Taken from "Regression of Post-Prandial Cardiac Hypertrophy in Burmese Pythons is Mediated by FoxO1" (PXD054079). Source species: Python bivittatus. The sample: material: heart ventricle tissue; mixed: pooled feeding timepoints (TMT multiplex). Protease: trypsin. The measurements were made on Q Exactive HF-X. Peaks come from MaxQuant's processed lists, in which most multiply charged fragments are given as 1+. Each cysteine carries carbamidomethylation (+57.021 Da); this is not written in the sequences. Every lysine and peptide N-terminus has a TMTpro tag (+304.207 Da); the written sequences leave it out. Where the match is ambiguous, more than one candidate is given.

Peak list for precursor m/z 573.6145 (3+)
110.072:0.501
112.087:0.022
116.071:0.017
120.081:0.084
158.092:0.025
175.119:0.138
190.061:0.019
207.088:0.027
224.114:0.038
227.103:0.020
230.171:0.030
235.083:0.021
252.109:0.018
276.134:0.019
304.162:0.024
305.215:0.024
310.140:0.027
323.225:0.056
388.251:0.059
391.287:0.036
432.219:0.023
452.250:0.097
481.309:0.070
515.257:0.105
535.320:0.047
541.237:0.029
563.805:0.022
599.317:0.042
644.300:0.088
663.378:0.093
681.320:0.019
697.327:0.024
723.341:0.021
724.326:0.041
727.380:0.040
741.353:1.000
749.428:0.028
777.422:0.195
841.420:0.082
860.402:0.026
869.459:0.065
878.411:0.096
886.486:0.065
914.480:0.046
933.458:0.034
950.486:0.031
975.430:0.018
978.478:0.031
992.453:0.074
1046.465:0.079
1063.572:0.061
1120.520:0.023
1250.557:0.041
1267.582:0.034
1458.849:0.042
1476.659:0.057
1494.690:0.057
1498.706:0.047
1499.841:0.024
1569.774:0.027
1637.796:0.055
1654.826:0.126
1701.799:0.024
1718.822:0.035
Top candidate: M[Oxidation]FQNHPET[Dehydrated]QER
Match confidence: 0.90
Could also be: none close
Mods: oxidation on M1 and dehydration on T8 | Formula: C67[13C]7H112N20[15N]2O23S | Explained intensity: 73% | Backbone bonds with an ion: 10 of 10 | Measured neutral mass: 1717.822 Da
Peak assignments:
- 110.072: immonium H
- 112.087: immonium R-17
- 120.081: immonium F
- 158.092: y1-17
- 175.119: y1
- 224.114: int. NH-28
- 227.103: int. PE
- 252.109: int. NH
- 276.134: int. FQ
- 304.162: y2
- 305.215: whole tag
- 310.140: int. PET[Dehydrated]
- 432.219: y3
- 452.250: b1
- 515.257: y4
- 535.320: b2-64
- 599.317: b2
- 644.300: y5
- 663.378: b3-64
- 723.341: y6-18
- 724.326: y6-17
- 727.380: b3
- 741.353: y6
- 777.422: b4-64
- 841.420: b4
- 860.402: y7-18
- 878.411: y7
- 914.480: b5-64
- 950.486: a5
- 975.430: y8-17
- 978.478: b5
- 992.453: y8
- 1120.520: y9
- 1250.557: y10-17
- 1267.582: y10
- 1718.822: prec